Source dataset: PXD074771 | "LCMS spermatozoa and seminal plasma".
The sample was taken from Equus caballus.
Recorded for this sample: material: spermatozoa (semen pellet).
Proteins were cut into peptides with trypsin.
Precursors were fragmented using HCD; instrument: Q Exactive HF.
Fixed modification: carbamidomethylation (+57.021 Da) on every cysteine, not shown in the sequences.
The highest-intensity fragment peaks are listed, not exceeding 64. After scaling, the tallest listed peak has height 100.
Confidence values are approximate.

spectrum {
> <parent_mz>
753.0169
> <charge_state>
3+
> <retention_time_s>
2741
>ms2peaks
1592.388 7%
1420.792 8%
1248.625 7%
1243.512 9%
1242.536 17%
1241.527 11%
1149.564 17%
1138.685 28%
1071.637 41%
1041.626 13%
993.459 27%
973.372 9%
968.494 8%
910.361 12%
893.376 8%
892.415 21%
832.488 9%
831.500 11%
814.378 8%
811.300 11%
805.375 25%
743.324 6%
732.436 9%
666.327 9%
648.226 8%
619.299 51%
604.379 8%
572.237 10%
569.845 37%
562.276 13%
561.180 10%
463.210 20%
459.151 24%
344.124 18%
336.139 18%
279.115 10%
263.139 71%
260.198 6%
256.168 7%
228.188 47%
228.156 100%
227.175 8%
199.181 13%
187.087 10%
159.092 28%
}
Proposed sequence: DSMENAYVVVGVTSWGVGCAR 99%
PTMs: only the fixed ones | Molecular formula: C96H149N27O32S2 | Precursor mass error: -0.6 ppm | Bonds covered: 11 of 20 | Protein: Acrosin (ACR, F6ZRT9) | Protein positions: 249-269 | Organism: Equus caballus | Residues whose order the peaks leave open: D1-A6, G11-V12, G18-R21
Peak identities:
619.299  y6
159.092  imm(W)
993.459  y9
805.375  y7
892.415  y8
463.210  y4
1149.564  y11
562.276  y5
910.361  b8
811.300  b7
648.226  b6
256.168  int. VVG
1248.625  y12